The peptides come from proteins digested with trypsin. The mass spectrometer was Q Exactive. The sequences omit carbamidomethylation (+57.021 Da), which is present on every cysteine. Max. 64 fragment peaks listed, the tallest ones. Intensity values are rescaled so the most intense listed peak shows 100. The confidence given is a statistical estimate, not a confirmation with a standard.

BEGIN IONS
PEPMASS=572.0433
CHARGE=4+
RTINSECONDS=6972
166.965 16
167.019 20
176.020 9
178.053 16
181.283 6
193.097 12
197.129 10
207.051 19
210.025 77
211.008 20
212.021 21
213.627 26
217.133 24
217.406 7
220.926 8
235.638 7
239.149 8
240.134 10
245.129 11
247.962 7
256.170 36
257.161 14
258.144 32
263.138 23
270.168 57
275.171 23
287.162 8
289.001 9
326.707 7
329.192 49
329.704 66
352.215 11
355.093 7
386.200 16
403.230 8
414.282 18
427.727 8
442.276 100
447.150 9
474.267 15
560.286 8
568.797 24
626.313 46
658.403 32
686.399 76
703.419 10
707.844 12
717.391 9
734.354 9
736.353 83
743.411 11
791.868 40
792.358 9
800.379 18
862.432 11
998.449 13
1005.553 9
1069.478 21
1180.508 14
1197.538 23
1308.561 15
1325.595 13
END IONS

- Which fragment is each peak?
  442.276 [b4], 736.353 [y12²⁺], 686.399 [b6], 270.168 [b5²⁺], 329.192 [b3], 626.313 [y10²⁺], 791.868 [y13-NH3²⁺], 658.403 [a6], 258.144 [y2-NH3], 217.133 [PF-CO internal], 568.797 [y9²⁺], 275.171 [y2], 414.282 [a4], 800.379 [y13²⁺], 386.200 [y3-NH3], 474.267 [y4], 257.161 [y2-H2O], 707.844 [y11²⁺], 245.129 [PF internal], 1005.553 [y8], 717.391 [y6-NH3], 427.727 [b8-NH3²⁺], 560.286 [y9-NH3²⁺], 403.230 [y3]

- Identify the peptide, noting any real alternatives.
  ATRIPFQGYDMDRFLAQQK
Confidence: near certain, 99%
Close rivals: none

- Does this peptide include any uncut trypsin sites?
  The missed-cleavage count is 2, with no cut after R3 and R13.

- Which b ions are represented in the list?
  b3, b4, b5 and b6.